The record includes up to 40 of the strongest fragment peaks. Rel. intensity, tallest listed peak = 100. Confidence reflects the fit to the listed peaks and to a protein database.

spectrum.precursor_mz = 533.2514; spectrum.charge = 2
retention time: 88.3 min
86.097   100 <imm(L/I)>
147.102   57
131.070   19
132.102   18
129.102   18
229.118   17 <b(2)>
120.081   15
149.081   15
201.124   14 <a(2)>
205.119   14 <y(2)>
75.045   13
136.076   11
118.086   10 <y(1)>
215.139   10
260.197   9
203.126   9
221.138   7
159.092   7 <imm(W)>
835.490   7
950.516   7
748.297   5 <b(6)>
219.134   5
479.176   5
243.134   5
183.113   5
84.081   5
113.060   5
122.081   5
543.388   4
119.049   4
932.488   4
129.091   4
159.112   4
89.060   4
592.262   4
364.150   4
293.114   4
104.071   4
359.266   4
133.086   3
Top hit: IDWEGM[Oxidation]ISV
Est. probability: 98%
Mods: oxidation on M6; Calculated mass: 1064.4848 Da; Matched intensity: 36%; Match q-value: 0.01; Species: Homo sapiens; Neutral mass: 1064.488 Da
Probably co-isolated: IDYEAIVKL [z=2] - 132.102 y(1); 260.197 y(2); 359.266 y(3); 543.388 y(5); 592.262 b(5); 835.490 y(7); 950.516 y(8)

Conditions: Sample: Homo sapiens. Experimental condition: strain: HMy2.C1R transfected with HLA-B*40:02; material: B lymphoblastoid cells; extract: HLA class I-bound peptides (W6/32 immunoaffinity, acid elution). Digestion enzyme: none used. Precursors were fragmented using HCD; instrument: Q Exactive.